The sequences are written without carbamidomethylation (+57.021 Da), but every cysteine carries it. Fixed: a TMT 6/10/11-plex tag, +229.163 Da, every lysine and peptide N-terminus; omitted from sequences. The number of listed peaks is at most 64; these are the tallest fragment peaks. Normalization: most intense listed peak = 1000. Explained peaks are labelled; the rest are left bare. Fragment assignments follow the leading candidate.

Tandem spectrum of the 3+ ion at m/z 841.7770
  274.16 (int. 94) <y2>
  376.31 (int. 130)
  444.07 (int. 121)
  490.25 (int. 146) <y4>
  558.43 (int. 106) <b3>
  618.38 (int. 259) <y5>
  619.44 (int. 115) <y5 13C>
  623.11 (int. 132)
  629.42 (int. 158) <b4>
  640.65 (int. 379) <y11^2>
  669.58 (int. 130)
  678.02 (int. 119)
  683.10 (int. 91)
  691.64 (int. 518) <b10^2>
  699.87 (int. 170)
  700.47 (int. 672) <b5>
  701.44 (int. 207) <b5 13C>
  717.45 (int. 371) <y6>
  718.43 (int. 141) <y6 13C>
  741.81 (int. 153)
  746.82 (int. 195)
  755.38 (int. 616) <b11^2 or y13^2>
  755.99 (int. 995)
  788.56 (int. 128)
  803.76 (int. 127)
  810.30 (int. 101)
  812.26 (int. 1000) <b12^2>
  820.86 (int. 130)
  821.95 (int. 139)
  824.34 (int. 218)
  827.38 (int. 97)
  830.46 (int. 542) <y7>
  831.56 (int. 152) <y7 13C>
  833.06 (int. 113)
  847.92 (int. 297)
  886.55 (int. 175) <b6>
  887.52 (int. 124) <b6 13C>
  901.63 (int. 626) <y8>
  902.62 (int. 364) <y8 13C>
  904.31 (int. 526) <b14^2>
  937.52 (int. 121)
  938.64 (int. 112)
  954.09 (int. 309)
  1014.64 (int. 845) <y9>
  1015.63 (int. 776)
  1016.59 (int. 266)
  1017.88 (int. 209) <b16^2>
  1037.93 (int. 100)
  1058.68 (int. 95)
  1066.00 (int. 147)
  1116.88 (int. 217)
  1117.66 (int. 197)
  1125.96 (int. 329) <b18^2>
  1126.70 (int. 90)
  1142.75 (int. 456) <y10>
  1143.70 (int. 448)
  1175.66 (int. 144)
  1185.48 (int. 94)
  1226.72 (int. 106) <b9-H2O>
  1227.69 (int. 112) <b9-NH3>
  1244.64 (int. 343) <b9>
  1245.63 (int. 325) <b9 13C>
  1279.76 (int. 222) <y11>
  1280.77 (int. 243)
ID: EAQAAWETQHQLALVQSEVR
Probability correct: 99%
Formula: C107[13C]4H176N31[15N]O35; Bonds covered: 13 of 19; Observed mass: 2522.309 Da

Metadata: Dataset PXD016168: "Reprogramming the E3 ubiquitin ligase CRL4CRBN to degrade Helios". The sample is from Homo sapiens. Experimental condition: run type: fraction series; strain: Jurkat; material: cells; health: T-cell acute lymphoblastic leukemia cell line; time: 4 hours; tmt channels: vehicle (DMSO) x3, ALV1 1 µM, ALV2 1 µM; fraction: 21. The digestion used trypsin. Tandem mass spectra were obtained on Orbitrap Fusion Lumos by means of CID fragmentation. MS2 resolution: low (0.5 m/z tolerance).